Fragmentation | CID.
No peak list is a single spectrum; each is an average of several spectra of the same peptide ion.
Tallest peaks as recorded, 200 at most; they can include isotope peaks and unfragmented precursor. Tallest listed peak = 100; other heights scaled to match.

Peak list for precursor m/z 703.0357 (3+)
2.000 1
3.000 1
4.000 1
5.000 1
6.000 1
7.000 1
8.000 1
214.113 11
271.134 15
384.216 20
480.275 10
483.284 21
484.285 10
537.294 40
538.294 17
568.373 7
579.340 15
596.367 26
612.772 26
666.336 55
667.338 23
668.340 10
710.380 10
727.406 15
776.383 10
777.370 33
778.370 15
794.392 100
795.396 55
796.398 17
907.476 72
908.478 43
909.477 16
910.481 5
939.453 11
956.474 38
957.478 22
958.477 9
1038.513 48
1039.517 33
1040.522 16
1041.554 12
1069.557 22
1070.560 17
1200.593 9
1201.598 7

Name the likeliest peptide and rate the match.
NVGIVLMGDGLMIQEGSFVK
Reliability: 99%

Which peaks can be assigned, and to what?
b2	214.113
b3	271.134
b4	384.216
y4	480.275
b5	483.284
b5 isotope	484.285
y5	537.294
y5 isotope	538.294
a6	568.373
b6-NH3	579.340
b6	596.367
y6	666.336
y6 isotope	667.338
y6 2nd isotope	668.340
b7-NH3	710.380
b7	727.406
y7-H2O	776.383
y7-NH3	777.370
y7-NH3 isotope	778.370
y7	794.392
y7 isotope	795.396
y7 2nd isotope	796.398
y8	907.476
y8 isotope	908.478
y8 2nd isotope	909.477
y8 3rd isotope	910.481
b10-NH3	939.453
b10	956.474
b10 isotope	957.478
b10 2nd isotope	958.477
y9	1038.513
y9 isotope	1039.517
y9 2nd isotope	1040.522
a11	1041.554
b11	1069.557
b11 isotope	1070.560
b12	1200.593
b12 isotope	1201.598

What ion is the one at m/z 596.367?
The annotation at m/z 596.367 is b6, which stands for the first 6 residues (NVGIVL), charge 1+.

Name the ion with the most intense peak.
m/z 794.392 is identified as y7, representing the last 7 residues (QEGSFVK), charge 1+.